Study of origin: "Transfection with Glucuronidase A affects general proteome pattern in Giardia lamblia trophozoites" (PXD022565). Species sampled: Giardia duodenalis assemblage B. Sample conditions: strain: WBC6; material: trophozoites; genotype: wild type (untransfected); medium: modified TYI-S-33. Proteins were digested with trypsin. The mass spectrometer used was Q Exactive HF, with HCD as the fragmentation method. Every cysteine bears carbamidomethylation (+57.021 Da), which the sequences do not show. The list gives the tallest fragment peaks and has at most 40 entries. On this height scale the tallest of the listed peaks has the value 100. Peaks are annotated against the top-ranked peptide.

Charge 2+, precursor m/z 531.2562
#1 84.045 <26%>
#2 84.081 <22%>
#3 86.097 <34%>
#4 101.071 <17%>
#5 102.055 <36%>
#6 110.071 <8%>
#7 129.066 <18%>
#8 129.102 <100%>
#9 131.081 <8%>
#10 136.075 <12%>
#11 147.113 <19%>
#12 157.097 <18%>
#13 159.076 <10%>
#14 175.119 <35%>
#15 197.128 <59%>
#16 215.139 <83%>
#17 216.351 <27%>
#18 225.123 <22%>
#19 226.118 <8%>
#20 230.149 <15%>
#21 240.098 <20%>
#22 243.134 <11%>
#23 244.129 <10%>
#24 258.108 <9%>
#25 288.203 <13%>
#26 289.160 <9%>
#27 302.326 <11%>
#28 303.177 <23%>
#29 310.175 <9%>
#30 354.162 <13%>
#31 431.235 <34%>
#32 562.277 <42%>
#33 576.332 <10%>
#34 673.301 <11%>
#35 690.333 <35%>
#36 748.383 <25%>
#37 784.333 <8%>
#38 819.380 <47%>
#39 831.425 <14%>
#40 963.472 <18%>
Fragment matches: 175.119 y1 +R | 303.177 y2 +Q | 431.235 y3 +Q | 562.277 y4 +M | 690.333 y5 +Q | 819.380 y6 +E | 243.134 b2 +EI | 673.301 y5-NH3 | 225.123 b2-H2O | 354.162 b3-H2O | 102.055 a1 | 215.139 a2 | 240.098 EQ-H2O internal | 258.108 EQ internal | 84.045 imm(E-H2O) | 86.097 imm(L/I) | 101.071 imm(Q)
Peptide call: EIEQMQQR (prob. 0.99)
Formula: C42H72N14O16S
Calculated mass: 1060.4971 Da
Error: +0.7 ppm
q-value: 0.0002
Protein match: Chromosome segregation protein SMC/ coiled-coil protein (QR46_4557, A0A132NN67)
Observed mass: 1060.498 Da
Order not shown by the fragments: E1-I2
Another precursor seems to contribute: VGSAGDGTLGTK [z=2] - 147.113 y1 | 157.097 b2 | 244.129 b3 | 576.332 y6 | 748.383 y8 | 963.472 y11